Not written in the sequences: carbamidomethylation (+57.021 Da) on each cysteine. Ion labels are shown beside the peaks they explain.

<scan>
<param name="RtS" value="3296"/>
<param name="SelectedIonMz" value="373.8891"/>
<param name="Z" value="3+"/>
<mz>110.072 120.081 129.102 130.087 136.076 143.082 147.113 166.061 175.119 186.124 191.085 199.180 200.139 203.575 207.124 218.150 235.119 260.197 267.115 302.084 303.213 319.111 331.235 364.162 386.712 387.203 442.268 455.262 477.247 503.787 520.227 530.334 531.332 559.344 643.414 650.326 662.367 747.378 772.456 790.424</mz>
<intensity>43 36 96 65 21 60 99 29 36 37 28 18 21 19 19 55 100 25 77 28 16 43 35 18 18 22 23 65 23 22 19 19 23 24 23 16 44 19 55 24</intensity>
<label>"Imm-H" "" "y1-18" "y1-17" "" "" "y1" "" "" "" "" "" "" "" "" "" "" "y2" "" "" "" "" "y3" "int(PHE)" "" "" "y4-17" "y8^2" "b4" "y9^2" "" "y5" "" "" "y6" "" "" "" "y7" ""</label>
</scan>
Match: IPHEIAQALK
Probability correct: 99%
Could also be: none close
Mods: none
Formula: C51H86N14O14
Mass error: +0.6 ppm
Intensity explained: 42%
Bond coverage: 8 of 9
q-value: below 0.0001
Precursor neutral mass: 1118.645 Da
Order not fixed by the main ion series: A6-Q7

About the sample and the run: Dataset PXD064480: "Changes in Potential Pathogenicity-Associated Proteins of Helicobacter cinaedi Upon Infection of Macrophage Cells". Species sampled: Helicobacter cinaedi CCUG 18818 = ATCC BAA-847. Sample details: strain: ATCC BAA-847. Digestion of the proteins employed trypsin. The experiment used Q Exactive HF as its mass spectrometer.